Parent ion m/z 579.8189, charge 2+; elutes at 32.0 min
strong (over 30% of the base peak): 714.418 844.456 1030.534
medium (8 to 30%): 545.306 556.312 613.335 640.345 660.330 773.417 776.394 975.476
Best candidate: KWALDIAEGR, 0.99
Mods: none; Theoretical neutral mass: 1157.6193 Da; Error: +3.4 ppm; Matched intensity: 68%; Bonds covered: 5 of 9; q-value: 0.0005; Stretches of unproven order: I6-R10
Fragment ions: 545.306 y5 | 660.330 y6 | 773.417 y7 | 844.456 y8 | 1030.534 y9

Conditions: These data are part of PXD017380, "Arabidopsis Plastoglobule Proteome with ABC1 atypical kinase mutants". The sample was obtained from Arabidopsis thaliana. Conditions of this sample: strain: Col-0; time: 2.5 weeks growth; medium: soil, 16 hour photoperiod. Digested with trypsin. Data were collected on Q Exactive.